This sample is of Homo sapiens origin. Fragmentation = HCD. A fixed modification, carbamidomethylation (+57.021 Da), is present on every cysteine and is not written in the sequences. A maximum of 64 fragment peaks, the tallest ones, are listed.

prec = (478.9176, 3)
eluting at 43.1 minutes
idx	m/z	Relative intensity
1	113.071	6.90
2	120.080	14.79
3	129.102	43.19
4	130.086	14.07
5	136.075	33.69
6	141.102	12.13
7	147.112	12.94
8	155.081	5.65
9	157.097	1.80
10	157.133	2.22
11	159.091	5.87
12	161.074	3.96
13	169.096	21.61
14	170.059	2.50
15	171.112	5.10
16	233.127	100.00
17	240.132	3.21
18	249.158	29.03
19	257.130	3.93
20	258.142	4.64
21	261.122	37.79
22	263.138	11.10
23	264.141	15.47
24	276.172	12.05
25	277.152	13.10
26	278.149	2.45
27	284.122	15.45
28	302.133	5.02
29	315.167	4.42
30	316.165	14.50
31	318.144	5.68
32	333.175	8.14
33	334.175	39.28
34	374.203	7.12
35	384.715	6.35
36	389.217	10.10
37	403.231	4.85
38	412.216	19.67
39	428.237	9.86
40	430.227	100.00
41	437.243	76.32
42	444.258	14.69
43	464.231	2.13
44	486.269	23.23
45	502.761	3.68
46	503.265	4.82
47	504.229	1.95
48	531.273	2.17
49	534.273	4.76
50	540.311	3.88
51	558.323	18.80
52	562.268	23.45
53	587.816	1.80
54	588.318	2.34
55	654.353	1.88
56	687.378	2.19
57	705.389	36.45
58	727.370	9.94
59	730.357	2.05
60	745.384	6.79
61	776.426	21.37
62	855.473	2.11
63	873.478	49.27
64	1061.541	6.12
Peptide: PYLGMPAFKPGEK, 0.99
Error: -4.7 ppm | Explained intensity: 86% | Bonds covered: 10 of 12 | Protein's organism: Homo sapiens | Observed mass: 1433.731 Da
Fragment ions: 147.112 = y1 | 333.175 = y3 | 430.227 = y4 | 558.323 = y5 | 705.389 = y6 | 776.426 = y7 | 873.478 = y8 | 437.243 = y8 2+ | 502.761 = y9 2+ | 1061.541 = y10 | 531.273 = y10 2+ | 587.816 = y11 2+ | 261.122 = b2 | 374.203 = b3 | 562.268 = b5 | 730.357 = b7 | 503.265 = b9 2+ | 129.102 = y1-H2O | 130.086 = y1-NH3 | 258.142 = y2-H2O | 315.167 = y3-H2O | 412.216 = y4-H2O | 540.311 = y5-H2O | 687.378 = y6-H2O | 855.473 = y8-H2O | 428.237 = y8-H2O 2+ | 233.127 = a2 | 534.273 = a5 | 141.102 = internal-PA-CO | 155.081 = internal-PG | 169.096 = internal-PA | 171.112 = internal-LG | 249.158 = internal-YL-CO | 276.172 = internal-FK | 277.152 = internal-YL | 284.122 = internal-PGE | 316.165 = internal-PAF | 334.175 = internal-YLG | 444.258 = internal-PAFK | 120.080 = imm. F | 136.075 = imm. Y | 588.318 = y11 2+ iso1